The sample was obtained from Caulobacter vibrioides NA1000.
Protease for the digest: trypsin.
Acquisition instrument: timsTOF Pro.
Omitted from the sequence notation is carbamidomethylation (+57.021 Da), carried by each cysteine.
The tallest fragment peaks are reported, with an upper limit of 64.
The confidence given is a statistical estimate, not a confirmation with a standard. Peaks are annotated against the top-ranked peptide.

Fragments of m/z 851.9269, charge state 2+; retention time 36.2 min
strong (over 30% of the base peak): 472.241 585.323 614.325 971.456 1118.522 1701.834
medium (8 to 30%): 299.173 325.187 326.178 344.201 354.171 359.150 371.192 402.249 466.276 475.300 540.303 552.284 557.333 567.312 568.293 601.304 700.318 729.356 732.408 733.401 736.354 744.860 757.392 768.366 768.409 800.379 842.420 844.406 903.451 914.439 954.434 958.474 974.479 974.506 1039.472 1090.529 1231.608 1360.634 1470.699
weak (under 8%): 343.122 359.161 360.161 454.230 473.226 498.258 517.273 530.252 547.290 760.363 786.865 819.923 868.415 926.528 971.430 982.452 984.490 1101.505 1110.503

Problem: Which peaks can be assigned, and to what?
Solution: [(402.249, "y3"), (517.273, "y4"), (614.325, "y5"), (729.356, "y6"), (800.379, "y7"), (914.439, "y8"), (971.456, "y9"), (1118.522, "y10"), (1231.608, "y11"), (1360.634, "y12"), (744.860, "y13²⁺"), (472.241, "b4"), (585.323, "b5"), (903.451, "b8"), (974.506, "b9"), (954.434, "y9-NH3"), (1101.505, "y10-NH3"), (1470.699, "y13-H2O"), (736.354, "y13-NH3²⁺"), (786.865, "y14-NH3²⁺"), (325.187, "b3-H2O"), (454.230, "b4-H2O"), (567.312, "b5-H2O"), (568.293, "b5-NH3"), (557.333, "a5"), (371.192, "int. QEL")]

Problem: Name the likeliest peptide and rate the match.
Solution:
1) LTQELFGNADPDLNR [confident, 99%]
Probable second peptide in the scan: VKPGTASTAIEGVYAAGDVTDDVYR, charge 3, m/z 852.43; its peaks: b10 926.528, y8 982.452, y9 1039.472, y10 1110.503